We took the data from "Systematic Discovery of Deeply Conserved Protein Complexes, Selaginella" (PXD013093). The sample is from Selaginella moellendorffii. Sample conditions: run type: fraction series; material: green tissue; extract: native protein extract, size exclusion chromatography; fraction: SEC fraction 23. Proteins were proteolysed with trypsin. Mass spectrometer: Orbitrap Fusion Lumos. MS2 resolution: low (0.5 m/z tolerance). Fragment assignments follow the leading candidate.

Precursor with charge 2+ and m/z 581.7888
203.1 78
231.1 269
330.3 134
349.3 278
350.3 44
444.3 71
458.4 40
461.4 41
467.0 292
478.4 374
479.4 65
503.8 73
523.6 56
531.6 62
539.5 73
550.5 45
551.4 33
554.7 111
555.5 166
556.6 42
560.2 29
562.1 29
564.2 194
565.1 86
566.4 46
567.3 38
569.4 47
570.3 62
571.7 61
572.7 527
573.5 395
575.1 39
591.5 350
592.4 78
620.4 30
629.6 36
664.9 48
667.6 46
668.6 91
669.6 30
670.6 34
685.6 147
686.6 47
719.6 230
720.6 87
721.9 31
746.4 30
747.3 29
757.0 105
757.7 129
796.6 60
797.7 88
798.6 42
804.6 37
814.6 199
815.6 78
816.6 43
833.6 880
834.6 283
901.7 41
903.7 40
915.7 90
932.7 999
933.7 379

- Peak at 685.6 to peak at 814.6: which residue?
  A residue mass of 129.0, that of glutamate (E), matches the observed gap of 129.0.

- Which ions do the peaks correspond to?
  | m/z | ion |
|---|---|
| 349.3 | y3 |
| 478.4 | y4 |
| 591.5 | y5 |
| 719.6 | y6 |
| 833.6 | y7 |
| 932.7 | y8 |
| 467.0 | y8++ |
| 231.1 | b2 |
| 330.3 | b3 |
| 685.6 | b6 |
| 814.6 | b7 |
| 901.7 | b8 |
| 461.4 | y4-NH3 |
| 667.6 | b6-H2O |
| 796.6 | b7-H2O |
| 572.7 | precursor-H2O++ |
| 350.3 | y3 13C |
| 479.4 | y4 13C |
| 592.4 | y5 13C |
| 686.6 | b6 13C |
| 720.6 | y6 13C |
| 834.6 | y7 13C |
| 933.7 | y8 13C |

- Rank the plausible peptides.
  TEVNQLESSR (99%)

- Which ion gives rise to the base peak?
  The peak at m/z 932.7 is assigned to y8, which represents the last 8 residues (VNQLESSR), charge 1+.

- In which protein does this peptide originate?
  Transferrin-like domain-containing protein (SELMODRAFT_4055, D8SR60), residues 37 to 46.

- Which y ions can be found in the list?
  y3, y4, y5, y6, y7 and y8.

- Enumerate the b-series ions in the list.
  b2, b3, b6, b7 and b8.